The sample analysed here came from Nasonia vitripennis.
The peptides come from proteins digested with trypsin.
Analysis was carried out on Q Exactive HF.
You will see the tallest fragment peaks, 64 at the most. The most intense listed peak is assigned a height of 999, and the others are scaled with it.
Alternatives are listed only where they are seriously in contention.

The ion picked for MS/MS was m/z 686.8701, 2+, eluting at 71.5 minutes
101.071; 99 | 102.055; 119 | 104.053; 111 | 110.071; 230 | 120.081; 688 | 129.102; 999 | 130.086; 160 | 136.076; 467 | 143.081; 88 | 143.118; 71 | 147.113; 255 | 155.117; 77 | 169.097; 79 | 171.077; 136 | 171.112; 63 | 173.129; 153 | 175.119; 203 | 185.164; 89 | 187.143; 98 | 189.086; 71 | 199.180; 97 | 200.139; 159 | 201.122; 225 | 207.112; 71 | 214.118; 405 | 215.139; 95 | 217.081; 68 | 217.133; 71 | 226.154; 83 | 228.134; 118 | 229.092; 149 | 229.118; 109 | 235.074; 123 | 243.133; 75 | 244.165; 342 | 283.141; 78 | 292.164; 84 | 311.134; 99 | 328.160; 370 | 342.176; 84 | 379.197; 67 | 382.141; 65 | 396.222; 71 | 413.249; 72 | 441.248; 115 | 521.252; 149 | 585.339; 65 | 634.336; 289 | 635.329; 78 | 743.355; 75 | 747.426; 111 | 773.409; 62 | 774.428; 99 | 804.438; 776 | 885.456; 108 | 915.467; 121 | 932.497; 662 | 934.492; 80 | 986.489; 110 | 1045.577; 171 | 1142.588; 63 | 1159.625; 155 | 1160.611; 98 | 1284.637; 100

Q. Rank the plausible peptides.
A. VNNLQGILNTMR (99%)

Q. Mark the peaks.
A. y7 (804.438), y8 (932.497), b2 (214.118), b3 (328.160), y5 (634.336), y1 (175.119), y9 (1045.577), y10 (1159.625), y4 (521.252), y8-NH3 (915.467), b4 (441.248), y6 (747.426), M immonium (104.053), b3-NH3 (311.134), Q immonium (101.071), internal NNL (342.176), a4 (413.249), y10-NH3 (1142.588)

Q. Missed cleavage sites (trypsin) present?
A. The peptide contains none.

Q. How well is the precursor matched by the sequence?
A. m/z calculated: 686.8719. Resulting error: -2.6 ppm.